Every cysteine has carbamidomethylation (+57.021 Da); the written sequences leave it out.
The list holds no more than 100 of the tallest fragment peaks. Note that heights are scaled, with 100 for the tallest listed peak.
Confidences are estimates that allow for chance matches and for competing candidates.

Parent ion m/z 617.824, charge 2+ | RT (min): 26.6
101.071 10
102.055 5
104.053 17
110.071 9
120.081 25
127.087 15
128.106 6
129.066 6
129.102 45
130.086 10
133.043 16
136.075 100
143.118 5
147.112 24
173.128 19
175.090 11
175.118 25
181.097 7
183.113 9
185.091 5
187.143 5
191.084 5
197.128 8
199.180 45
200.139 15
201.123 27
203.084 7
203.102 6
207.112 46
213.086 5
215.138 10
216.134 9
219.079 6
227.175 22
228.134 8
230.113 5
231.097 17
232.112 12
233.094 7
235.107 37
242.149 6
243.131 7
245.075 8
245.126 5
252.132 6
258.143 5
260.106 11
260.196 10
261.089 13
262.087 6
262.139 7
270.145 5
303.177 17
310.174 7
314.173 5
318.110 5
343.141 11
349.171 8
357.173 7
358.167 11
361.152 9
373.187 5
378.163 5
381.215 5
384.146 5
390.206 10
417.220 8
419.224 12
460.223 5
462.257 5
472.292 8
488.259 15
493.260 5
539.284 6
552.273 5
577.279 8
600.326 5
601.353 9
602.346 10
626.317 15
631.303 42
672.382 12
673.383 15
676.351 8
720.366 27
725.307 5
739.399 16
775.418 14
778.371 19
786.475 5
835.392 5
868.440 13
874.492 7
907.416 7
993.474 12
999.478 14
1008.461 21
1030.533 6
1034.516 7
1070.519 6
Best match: LLTEFPDGNTK, strong, 90%
Chemical formula: C55H87N13O19 | Intensity explained: 23% | Bonds covered: 6 of 10 | Order not fixed by the main ion series: P6-D7, G8-T10
Peak identities:
147.112: y1
419.224: y4
631.303: y6
778.371: y7
907.416: y8
1008.461: y9
227.175: b2
129.102: y1-H2O
130.086: y1-NH3
552.273: y10-H2O²⁺
1070.519: b10-H2O
199.180: a2
102.055: Imm-E
120.081: Imm-F

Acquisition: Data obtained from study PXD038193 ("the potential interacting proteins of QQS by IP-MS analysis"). The sample analysed here came from Arabidopsis thaliana. Digestion was done with trypsin. Instrument and fragmentation method: LTQ, HCD.